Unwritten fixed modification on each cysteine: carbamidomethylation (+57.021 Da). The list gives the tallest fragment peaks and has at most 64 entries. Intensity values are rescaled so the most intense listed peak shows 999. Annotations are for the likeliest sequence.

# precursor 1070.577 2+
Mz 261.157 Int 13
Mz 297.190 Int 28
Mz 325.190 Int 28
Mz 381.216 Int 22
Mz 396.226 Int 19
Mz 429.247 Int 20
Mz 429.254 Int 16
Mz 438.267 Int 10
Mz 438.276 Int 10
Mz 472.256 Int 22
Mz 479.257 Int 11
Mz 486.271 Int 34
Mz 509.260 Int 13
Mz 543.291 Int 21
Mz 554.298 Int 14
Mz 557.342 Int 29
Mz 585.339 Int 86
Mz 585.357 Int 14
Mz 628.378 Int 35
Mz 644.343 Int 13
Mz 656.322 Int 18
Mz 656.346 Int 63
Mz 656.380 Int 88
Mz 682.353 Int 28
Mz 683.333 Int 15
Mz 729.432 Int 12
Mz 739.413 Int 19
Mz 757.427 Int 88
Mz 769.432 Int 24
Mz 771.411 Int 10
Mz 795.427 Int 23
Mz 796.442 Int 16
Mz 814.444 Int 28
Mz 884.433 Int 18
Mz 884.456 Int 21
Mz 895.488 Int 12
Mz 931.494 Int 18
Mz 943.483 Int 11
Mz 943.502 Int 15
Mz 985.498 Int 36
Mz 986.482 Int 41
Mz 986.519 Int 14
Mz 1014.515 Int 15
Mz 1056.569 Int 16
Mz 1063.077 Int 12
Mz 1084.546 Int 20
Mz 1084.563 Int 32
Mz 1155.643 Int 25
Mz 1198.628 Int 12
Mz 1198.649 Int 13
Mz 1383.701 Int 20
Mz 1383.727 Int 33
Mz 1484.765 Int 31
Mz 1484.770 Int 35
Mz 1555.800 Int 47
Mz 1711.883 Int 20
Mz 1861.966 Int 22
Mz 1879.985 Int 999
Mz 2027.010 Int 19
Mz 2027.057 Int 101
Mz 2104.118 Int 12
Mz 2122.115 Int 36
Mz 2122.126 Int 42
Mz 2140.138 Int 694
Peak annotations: b2 (261.157) | y3 (381.216) | int PAGVA (396.226) | b4 (429.247) | b5 (486.271) | a6 (557.342) | b6 (585.339) | a7 (628.378) | y5 (656.346) | b7 (656.380) | a8 (729.432) | b8-H2O (739.413) | b8 (757.427) | y6 (769.432) | b9-H2O (796.442) | b9 (814.444) | y7 (884.456) | y18-H2O(2+) (931.494) | b10 (943.483) | y8 (985.498) | b11 (1056.569) | y9 (1084.563) | b12 (1155.643) | y12 (1383.727) | y13 (1484.765) | b15 (1484.770) | y14 (1555.800) | y16 (1711.883) | y18-H2O (1861.966) | y18 (1879.985) | y19 (2027.057) | parent (2140.138)
Putative peptide: IFPAGVATGQ(deam)LVTDIFQYAK - 0.95
Elemental formula: C101H154N22O29 | Theoretical neutral mass: 2139.1252 Da | Intensity explained: 82% | Cleavages seen: 15 of 19 | Neutral mass: 2139.139 Da | Residues the ladder does not order: P3-A4, F16-Q17, Y18-K20

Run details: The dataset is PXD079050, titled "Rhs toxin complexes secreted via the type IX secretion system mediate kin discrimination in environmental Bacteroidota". Biological source: Chryseobacterium nematophagum. Recorded for this sample: material: culture supernatant (secreted proteins); genotype: wild type; time: overnight culture; extract: TCA precipitation. Digestion protease: trypsin. Spectra were acquired on timsTOF HT.